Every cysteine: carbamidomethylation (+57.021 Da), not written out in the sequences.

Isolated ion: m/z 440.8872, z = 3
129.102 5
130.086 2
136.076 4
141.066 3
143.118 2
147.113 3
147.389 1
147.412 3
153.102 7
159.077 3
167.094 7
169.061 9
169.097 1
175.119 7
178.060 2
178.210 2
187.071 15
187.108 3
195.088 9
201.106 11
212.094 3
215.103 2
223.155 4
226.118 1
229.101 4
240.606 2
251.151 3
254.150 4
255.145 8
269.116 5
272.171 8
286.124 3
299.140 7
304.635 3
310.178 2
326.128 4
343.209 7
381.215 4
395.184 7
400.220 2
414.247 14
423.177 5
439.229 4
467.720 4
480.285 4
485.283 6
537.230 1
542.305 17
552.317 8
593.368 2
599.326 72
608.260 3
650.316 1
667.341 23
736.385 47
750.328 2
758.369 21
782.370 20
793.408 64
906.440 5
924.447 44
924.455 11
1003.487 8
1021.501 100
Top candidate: EGLPMGHGGAAAPR [almost certain, 99%]
Modifications: none
Theoretical neutral mass: 1319.6405 Da
Precursor mass error: -0.5 ppm
Explained intensity: 69%
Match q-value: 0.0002
Taxon: Trichoplusia ni
Order not shown by the fragments: E1-G2
Annotated peaks:
a2	159.08
GH-CO internal	167.09
b2-H2O	169.06
AP internal	169.10
y1	175.12
b2	187.07
GH internal	195.09
PM-CO internal	201.11
PM internal	229.10
y2-NH3	255.15
y2	272.17
PMG internal	286.12
MGH internal	326.13
y3	343.21
y4	414.25
y5	485.28
y6	542.31
y7	599.33
y8	736.39
y9	793.41
y10	924.45
y11	1021.50

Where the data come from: The study covers Spodoptera frugiperda and Trichoplusia ni. Conditions of this sample: strain: High Five; material: cells; extract: tryptic peptides, high pH reversed-phase prefractionated; method: MaxQuant Andromeda peak list, HCD FTMS. The sample was digested using trypsin. Multiply charged fragments may be listed at their singly charged m/z, since the data were charge-deconvoluted.